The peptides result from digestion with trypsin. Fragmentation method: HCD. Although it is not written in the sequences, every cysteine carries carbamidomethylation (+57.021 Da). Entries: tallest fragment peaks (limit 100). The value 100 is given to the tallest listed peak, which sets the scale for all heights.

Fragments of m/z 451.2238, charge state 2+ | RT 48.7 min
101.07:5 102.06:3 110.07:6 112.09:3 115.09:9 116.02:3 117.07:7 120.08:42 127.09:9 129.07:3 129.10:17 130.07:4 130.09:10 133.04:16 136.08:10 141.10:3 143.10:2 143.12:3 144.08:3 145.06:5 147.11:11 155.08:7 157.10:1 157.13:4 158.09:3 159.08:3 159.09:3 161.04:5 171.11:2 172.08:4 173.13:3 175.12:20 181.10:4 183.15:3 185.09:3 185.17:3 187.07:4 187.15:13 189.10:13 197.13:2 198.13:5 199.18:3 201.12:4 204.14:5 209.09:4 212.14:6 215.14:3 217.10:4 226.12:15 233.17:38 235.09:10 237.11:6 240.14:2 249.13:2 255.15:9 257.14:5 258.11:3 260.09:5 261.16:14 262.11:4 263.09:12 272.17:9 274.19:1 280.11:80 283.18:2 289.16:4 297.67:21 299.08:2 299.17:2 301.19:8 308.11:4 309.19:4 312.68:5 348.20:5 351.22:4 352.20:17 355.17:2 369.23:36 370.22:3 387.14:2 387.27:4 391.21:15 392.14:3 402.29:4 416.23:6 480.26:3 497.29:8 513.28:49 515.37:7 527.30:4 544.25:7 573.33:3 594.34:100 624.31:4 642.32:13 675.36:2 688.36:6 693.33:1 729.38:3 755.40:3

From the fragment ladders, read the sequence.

The precursor appears at m/z 451.2238 with charge 2+; its neutral mass is 900.433 Da.

y ions read from the C-terminal end; the starting point is water plus a proton (19.018):
y1 175.12: +156.10 = R
y2 272.17: +97.05 = P
y3 369.23: +97.06 = P
y4 497.29: +128.06 = Q
y5 594.34: +97.05 = P
MH+ - last y ion: 307.10 = a mass that would fit C(+57.02) + F

Together the steps give [307.10 Da]PQPPR, with each open stretch written as its mass.

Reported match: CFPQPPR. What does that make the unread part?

The gap of 307.10 is C[Carbamidomethyl]F, calculated 307.099.
The peptide's calculated mass is 900.428 Da.

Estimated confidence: very strong, 99%
Matched peaks: 101.07 Imm-Q, 112.09 Imm-R-NH3, 120.08 Imm-F, 133.04 a1, 158.09 y1-NH3, 175.12 y1, 198.13 internal-PQ-CO, 226.12 internal-PQ, 255.15 y2-NH3, 272.17 y2, 280.11 a2, 289.16 y5-NH3²⁺, 297.67 y5²⁺, 308.11 b2, 351.22 y3-H2O, 352.20 y3-NH3, 369.23 y3, 480.26 y4-NH3, 497.29 y4, 594.34 y5